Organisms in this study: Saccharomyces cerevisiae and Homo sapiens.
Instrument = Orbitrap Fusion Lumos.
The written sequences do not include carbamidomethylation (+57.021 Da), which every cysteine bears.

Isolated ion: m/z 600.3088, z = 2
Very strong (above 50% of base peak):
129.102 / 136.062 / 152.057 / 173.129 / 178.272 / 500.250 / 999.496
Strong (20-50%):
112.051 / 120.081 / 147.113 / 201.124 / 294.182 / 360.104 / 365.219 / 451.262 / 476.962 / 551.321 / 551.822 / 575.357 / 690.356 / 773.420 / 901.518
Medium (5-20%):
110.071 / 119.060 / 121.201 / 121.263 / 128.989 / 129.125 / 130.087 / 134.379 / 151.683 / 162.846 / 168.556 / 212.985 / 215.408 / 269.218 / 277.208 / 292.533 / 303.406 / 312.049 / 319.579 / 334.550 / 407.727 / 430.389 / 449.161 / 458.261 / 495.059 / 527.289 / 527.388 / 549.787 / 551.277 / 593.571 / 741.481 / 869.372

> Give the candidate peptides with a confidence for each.
TVKES(ph)PIAFK
Conf.: 0.99

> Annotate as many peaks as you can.
imm(F) 120.08, y(1)-H2O 129.10, y(1)-NH3 130.09, y(1) 147.11, a(2) 173.13, b(2) 201.12, y(2) 294.18, y(3) 365.22, y(8)-H3PO4++ 451.26, b(4) 458.26, y(8)++ 500.25, b(5)-H3PO4 527.29, y(9)++ 549.79, precursor-H3PO4++ 551.32, y(5) 575.36, y(7)-H3PO4 773.42, y(8)-H3PO4 901.52, y(8) 999.50

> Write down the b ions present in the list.
b2 and b4.

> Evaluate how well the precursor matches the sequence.
Using the theoretical m/z of 600.3072, one obtains an error of +2.6 ppm.

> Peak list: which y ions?
y1, y2, y3, y5, y8 and y9.